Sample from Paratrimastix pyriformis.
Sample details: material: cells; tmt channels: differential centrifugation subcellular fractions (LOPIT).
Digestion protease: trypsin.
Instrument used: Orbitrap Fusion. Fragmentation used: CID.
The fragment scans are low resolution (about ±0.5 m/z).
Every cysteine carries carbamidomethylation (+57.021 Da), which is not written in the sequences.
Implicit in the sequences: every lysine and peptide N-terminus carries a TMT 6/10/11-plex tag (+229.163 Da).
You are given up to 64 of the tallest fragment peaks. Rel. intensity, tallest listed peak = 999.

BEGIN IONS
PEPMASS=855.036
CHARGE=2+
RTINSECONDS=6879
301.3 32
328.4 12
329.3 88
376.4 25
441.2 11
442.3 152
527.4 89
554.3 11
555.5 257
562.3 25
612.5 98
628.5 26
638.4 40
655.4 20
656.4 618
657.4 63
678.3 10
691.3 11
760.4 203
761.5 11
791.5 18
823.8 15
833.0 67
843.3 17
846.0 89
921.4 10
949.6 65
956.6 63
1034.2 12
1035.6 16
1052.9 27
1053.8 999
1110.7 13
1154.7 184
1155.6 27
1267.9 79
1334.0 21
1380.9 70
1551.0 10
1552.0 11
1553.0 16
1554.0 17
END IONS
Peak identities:
376.4	y1
562.3	y3
760.4	y5
956.6	y7
1053.8	y8
1154.7	y9
1267.9	y10
1380.9	y11
329.3	b1
442.3	b2
555.5	b3
656.4	b4
949.6	b7
1334.0	b11
638.4	b4-H2O
301.3	a1
628.5	a4
527.4	a3 or y8++
846.0	p-H2O++
657.4	b4 M+1
761.5	y5 M+1
1155.6	y9 M+1
Best candidate: VLLTPPVPTGEK (firm)
Elemental formula: C74[13C]8H139N15[15N]2O21
Monoisotopic mass: 1708.0541 Da
Intensity explained: 88%
Bonds covered: 8 of 11
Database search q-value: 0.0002
Protein match: Phosphomannomutase (PAPYR_8123, A0ABQ8UBI2)
Protein positions: 99-110
Organism: Paratrimastix pyriformis
Observed mass: 1708.057 Da
Residues the ladder does not order: P6-V7, P8-T9, G10-E11